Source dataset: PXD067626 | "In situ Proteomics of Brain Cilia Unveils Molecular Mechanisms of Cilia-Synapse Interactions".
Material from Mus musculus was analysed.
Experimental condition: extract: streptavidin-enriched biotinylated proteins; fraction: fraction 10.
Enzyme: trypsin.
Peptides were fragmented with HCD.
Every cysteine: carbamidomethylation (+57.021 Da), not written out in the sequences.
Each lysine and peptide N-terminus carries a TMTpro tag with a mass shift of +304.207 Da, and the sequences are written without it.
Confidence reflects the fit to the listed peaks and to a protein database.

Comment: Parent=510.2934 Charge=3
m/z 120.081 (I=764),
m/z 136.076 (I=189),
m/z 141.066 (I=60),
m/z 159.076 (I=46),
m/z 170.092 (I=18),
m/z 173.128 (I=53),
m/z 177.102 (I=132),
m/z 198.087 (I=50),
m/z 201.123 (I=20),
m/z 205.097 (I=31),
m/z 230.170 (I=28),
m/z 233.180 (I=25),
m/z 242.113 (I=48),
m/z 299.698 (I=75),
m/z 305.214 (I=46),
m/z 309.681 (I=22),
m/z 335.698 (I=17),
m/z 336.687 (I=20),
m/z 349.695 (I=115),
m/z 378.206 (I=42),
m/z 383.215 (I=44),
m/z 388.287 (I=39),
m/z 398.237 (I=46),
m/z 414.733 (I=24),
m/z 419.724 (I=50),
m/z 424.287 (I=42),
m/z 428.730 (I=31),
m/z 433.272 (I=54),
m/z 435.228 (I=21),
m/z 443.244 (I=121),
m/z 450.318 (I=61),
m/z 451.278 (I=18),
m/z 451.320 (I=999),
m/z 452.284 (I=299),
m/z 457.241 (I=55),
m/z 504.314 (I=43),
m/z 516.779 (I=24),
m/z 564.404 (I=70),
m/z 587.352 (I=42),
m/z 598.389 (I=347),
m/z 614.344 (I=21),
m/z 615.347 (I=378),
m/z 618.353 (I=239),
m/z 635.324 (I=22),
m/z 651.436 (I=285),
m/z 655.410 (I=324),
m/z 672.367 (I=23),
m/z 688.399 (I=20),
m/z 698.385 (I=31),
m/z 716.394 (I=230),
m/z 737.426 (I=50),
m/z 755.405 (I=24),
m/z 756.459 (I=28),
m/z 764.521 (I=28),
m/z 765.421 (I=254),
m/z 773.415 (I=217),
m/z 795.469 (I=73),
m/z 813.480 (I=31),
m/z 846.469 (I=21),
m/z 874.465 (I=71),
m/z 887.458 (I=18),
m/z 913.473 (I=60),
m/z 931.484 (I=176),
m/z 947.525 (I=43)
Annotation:
451.320  y1 +K
598.389  y2 +F
299.698  y2^2
655.410  y3 +G
756.459  y4 +T
813.480  y5 +G
452.284  b1 +F
615.347  b2 +Y
716.394  b3 +T
773.415  b4 +G
874.465  b5 +T
931.484  b6 +G
795.469  y5-H2O
398.237  y5-H2O^2
698.385  b3-H2O
755.405  b4-H2O
913.473  b6-H2O
424.287  a1
587.352  a2
688.399  a3
846.469  a5
141.066  internal-TG-H2O
159.076  internal-TG
177.102  internal-GF-CO
205.097  internal-GF
120.081  immonium F
136.076  immonium Y
305.214  cleaved tag
Best candidate: FYTGTGFK
Chance of being right: 99%
Formula: C61[13C]14H111N11[15N]4O18; Calculated mass: 1527.8583 Da; Mass error: +0.1 ppm; Explained intensity: 70%; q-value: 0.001; Source protein: V-type proton ATPase 116 kDa subunit a 1 (Atp6v0a1, Q9Z1G4); Location: 816-823; Precursor neutral mass: 1527.858 Da; Order not shown by the fragments: none